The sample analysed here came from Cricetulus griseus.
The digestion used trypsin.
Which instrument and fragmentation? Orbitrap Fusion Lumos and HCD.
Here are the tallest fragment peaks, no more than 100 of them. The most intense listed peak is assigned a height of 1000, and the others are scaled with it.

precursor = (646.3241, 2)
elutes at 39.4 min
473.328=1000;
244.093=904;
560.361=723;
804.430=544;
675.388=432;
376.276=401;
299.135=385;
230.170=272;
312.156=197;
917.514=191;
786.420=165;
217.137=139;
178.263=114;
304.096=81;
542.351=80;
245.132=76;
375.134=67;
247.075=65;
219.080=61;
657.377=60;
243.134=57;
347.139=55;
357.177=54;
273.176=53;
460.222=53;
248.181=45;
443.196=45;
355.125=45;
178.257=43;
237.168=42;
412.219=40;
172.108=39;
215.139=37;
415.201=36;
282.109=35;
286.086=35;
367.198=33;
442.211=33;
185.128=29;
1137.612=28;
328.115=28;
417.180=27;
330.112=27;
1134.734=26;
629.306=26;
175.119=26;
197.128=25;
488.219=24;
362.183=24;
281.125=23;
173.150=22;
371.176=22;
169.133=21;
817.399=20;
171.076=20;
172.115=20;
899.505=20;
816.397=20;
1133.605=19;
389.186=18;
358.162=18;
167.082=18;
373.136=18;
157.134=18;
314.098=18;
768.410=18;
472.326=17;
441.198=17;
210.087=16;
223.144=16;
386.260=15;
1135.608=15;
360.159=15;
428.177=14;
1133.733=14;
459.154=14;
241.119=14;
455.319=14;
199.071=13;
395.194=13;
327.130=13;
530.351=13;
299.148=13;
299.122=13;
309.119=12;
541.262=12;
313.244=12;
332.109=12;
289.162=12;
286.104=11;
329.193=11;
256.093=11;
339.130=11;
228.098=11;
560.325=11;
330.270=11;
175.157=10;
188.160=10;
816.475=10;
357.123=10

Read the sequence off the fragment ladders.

In neutral form, the 2+ precursor at m/z 646.3241 has a mass of 1290.634 Da.

Stepping through the y ions from the C-terminus, beginning from water plus a proton (19.018):
y1 376.276: +357.258 = K(+229.16)
y2 473.328: +97.052 = P
y3 560.361: +87.033 = S
y4 675.388: +115.027 = D
y5 804.430: +129.042 = E
y6 917.514: +113.084 = L/I
Difference between MH+ and the last y ion: 374.13 = residues not identified by this step

Take a proton (1.007) as the start and read the b series from the N-terminus:
b 244.093: +243.086 = a gap (could be D + Q, or E + N, or G + W, in either order)
b 375.134: +131.041 = M
b 488.219: +113.085 = L/I

Result: <243.086>MLEDSPK[+229.1629], incomplete where a mass is shown. L is written for L/I.

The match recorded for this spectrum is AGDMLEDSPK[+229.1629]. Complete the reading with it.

The gap of 243.086 is AGD, calculated 243.086.
The whole peptide comes to 1290.633 Da, against 1290.634 measured.

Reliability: very strong
Assignments:
215.14  int. LE-28
217.14  int. ML-28
219.08  int. DM-28
230.17  whole tag
243.13  int. LE
244.09  b3
245.13  int. ML
247.08  int. DM
304.10  int. GDM
314.10  int. EDS-18
332.11  int. EDS
347.14  a4
357.12  b4-18
358.16  int. LED
360.16  int. DML
375.13  b4
376.28  y1
417.18  int. GDML
455.32  y2-18
460.22  a5
473.33  y2
488.22  b5
542.35  y3-18
560.36  y3
657.38  y4-18
675.39  y4
786.42  y5-18
804.43  y5
899.51  y6-18
917.51  y6